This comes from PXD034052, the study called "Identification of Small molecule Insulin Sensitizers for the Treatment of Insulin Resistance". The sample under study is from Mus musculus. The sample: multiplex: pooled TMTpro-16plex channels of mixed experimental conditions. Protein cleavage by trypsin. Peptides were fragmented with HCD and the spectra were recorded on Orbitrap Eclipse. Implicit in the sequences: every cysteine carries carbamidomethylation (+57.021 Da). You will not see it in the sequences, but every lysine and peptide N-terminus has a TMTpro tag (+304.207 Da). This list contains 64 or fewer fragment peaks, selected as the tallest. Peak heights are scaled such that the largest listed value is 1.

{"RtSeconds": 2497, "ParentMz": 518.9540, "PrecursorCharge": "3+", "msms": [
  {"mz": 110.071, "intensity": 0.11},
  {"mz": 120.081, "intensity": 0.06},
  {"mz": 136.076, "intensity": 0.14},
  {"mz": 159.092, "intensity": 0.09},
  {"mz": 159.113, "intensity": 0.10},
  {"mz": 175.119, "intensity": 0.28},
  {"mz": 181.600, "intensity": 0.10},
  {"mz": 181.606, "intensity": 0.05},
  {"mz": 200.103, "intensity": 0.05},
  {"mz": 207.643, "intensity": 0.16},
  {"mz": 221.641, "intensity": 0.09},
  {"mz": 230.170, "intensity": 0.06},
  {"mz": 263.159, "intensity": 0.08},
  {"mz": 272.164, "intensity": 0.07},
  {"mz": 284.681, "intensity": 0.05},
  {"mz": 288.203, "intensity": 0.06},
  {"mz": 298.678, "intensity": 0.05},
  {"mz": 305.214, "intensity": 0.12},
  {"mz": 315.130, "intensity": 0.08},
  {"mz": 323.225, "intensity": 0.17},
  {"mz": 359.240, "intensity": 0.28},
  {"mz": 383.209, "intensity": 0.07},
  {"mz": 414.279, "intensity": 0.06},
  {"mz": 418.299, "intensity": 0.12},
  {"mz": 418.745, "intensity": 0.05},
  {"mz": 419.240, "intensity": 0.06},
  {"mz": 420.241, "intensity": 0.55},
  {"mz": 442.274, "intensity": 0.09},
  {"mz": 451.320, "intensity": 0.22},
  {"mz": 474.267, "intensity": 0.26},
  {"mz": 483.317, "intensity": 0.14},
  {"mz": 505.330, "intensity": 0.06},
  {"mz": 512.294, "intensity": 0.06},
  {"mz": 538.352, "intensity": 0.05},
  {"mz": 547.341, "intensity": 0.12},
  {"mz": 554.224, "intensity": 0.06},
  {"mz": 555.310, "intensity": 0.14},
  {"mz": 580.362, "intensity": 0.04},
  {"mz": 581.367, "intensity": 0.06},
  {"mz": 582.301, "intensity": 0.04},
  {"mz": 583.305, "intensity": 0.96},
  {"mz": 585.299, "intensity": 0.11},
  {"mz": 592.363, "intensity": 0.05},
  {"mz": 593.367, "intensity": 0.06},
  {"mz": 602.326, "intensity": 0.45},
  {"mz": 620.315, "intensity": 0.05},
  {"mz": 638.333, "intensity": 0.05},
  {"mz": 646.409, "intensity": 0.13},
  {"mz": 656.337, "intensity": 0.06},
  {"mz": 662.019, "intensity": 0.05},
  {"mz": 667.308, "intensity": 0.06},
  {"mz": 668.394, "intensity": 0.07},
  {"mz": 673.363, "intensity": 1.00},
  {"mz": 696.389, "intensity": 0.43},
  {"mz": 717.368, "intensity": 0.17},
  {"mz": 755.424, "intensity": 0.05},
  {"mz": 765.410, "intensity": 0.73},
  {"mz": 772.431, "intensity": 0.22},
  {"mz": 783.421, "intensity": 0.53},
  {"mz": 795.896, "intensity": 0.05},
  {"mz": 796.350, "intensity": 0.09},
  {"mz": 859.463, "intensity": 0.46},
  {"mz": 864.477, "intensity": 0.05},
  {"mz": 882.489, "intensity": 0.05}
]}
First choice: DYLSVAQDALR - 0.99
Mods: only the fixed ones; Elemental formula: C62[13C]7H112N16[15N]2O22; Mass error: +1.8 ppm; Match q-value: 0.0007; Protein: Protein WWC2 (Wwc2, Q6NXJ0); Position in protein: 102-112; Observed mass: 1553.840 Da
Ions assigned: 136.076 immonium Y | 175.119 y1 | 200.103 internal AQ | 288.203 y2 | 305.214 whole tag | 315.130 internal AQD | 359.240 y3 | 420.241 b1 | 474.267 y4 | 555.310 a2 | 583.305 b2 | 585.299 y5-17 | 602.326 y5 | 656.337 y6-17 | 668.394 a3 | 673.363 y6 | 696.389 b3 | 755.424 a4 | 765.410 b4-18 | 772.431 y7 | 783.421 b4 | 859.463 y8 | 864.477 b5-18 | 882.489 b5